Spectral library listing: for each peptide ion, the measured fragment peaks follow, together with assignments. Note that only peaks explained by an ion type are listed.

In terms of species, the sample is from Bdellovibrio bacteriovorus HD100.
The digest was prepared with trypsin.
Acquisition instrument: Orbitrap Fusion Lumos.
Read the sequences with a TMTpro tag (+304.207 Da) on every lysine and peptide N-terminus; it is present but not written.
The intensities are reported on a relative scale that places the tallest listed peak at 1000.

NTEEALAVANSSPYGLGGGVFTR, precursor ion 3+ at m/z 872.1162
```text
171.11 ... 39 "AV internal"
175.12 ... 37 "y1"
202.08 ... 27 "NS internal"
233.13 ... 83 "PY-28 internal"
256.17 ... 18 "ALA internal"
261.12 ... 16 "PY internal"
273.12 ... 14 "ANS internal"
276.17 ... 27 "y2"
285.16 ... 22 "VAN internal"
318.14 ... 69 "PYG internal"
406.21 ... 34 "y3-17"
419.26 ... 34 "b1"
423.23 ... 90 "y3"
520.30 ... 54 "b2"
562.30 ... 62 "y11(2+)"
579.32 ... 28 "y5"
621.36 ... 20 "a3"
636.35 ... 55 "y6"
649.35 ... 174 "b3"
693.37 ... 308 "y7"
750.39 ... 32 "a4"
778.39 ... 356 "b4"
806.45 ... 65 "y8"
821.43 ... 29 "a5"
831.42 ... 41 "b5-18"
849.43 ... 1000 "b5"
863.47 ... 232 "y9"
962.51 ... 289 "b6"
1015.54 ... 20 "b7-18"
1026.53 ... 107 "y10"
1033.55 ... 410 "b7"
1106.57 ... 36 "y11-17"
1123.59 ... 620 "y11"
1132.62 ... 166 "b8"
1192.60 ... 20 "y12-18"
1203.65 ... 52 "b9"
1210.62 ... 168 "y12"
1297.65 ... 105 "y13"
1317.71 ... 19 "b10"
1394.68 ... 38 "y14-17"
1411.70 ... 138 "y14"
1465.71 ... 65 "y15-17"
1482.73 ... 98 "y15"
1483.73 ... 130 "y15 iso1"
1581.80 ... 38 "y16"
1582.80 ... 43 "y16 iso1"
```
Estimated probability: 99%

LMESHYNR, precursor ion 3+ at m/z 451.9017
```text
110.07 ... 515 "H immonium"
175.12 ... 316 "y1"
225.10 ... 154 "SH internal"
272.13 ... 75 "y2-17"
273.13 ... 55 "HY-28 internal"
289.16 ... 138 "y2"
295.15 ... 350 "y4(2+)"
301.13 ... 51 "HY internal"
305.21 ... 259 "cleaved tag"
329.66 ... 64 "y5-18(2+)"
338.66 ... 164 "y5(2+)"
388.16 ... 68 "SHY internal"
390.30 ... 288 "a1"
394.18 ... 79 "y6-18(2+)"
418.30 ... 1000 "b1"
435.20 ... 110 "y3-17"
549.34 ... 557 "b2"
572.26 ... 73 "y4-17"
589.28 ... 387 "y4"
650.38 ... 108 "a3"
658.30 ... 78 "y5-18"
676.32 ... 466 "y5"
737.41 ... 50 "a4"
747.40 ... 103 "b4-18"
765.41 ... 243 "b4"
787.35 ... 96 "y6-18"
788.34 ... 63 "y6-17"
805.36 ... 246 "y6"
918.38 ... 60 "y7-18"
919.37 ... 43 "y7-17"
936.40 ... 413 "y7"
```
Estimated probability: 99%

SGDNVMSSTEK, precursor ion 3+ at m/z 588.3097
```text
203.10 ... 21 "TE-28 internal"
219.08 ... 22 "MS internal"
231.10 ... 18 "TE internal"
281.68 ... 17 "y2-18(2+)"
305.21 ... 62 "cleaved tag"
341.21 ... 14 "y3(2+)"
392.25 ... 55 "b1"
449.27 ... 40 "b2"
451.32 ... 371 "y1"
562.35 ... 50 "y2-18"
564.29 ... 206 "b3"
580.36 ... 276 "y2"
650.34 ... 47 "a4"
660.33 ... 21 "b4-18"
663.40 ... 26 "y3-18"
677.33 ... 62 "y10-18(2+)"
678.34 ... 1000 "b4"
681.41 ... 124 "y3"
749.41 ... 150 "a5"
768.44 ... 97 "y4"
777.41 ... 564 "b5"
837.46 ... 30 "y5-18"
855.47 ... 163 "y5"
908.45 ... 78 "b6"
968.50 ... 13 "y6-18"
977.46 ... 11 "b7-18"
986.51 ... 38 "y6"
995.48 ... 20 "b7"
1064.50 ... 14 "b8-18"
```
Estimated probability: 99%

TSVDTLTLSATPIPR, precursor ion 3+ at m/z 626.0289
```text
255.14 ... 179 "y2-17"
272.17 ... 226 "y2"
305.21 ... 103 "cleaved tag"
406.26 ... 91 "b1"
482.31 ... 501 "y4"
493.29 ... 261 "b2"
592.36 ... 326 "b3"
636.38 ... 56 "y6-18"
654.39 ... 351 "y6"
707.39 ... 847 "b4"
723.41 ... 159 "y7-18"
741.42 ... 1000 "y7"
790.42 ... 310 "b5-18"
808.44 ... 774 "b5"
836.49 ... 55 "y8-18"
854.51 ... 364 "y8"
903.51 ... 62 "b6-18"
921.51 ... 197 "b6"
937.55 ... 133 "y9-18"
955.56 ... 342 "y9"
1004.56 ... 190 "b7-18"
1022.57 ... 94 "b7"
```
Estimated probability: 99%

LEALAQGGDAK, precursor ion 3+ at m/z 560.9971
```text
200.10 ... 60 "AQ internal"
230.08 ... 38 "GGD internal"
257.12 ... 17 "AQG internal"
305.21 ... 67 "cleaved tag"
358.14 ... 21 "QGGD internal"
390.30 ... 26 "a1"
418.30 ... 122 "b1"
431.24 ... 69 "y6-18(2+)"
451.32 ... 418 "y1"
522.36 ... 303 "y2"
547.34 ... 304 "b2"
590.38 ... 57 "a3"
600.37 ... 24 "b3-18"
618.38 ... 1000 "b3"
637.38 ... 102 "y3"
694.40 ... 139 "y4"
703.47 ... 74 "a4"
713.45 ... 21 "b4-18"
731.46 ... 569 "b4"
733.41 ... 29 "y5-18"
751.43 ... 319 "y5"
802.50 ... 274 "b5"
861.47 ... 13 "y6-18"
862.46 ... 66 "y6-17"
879.48 ... 25 "y6"
930.56 ... 18 "b6"
950.52 ... 11 "y7"
```
Estimated probability: 99%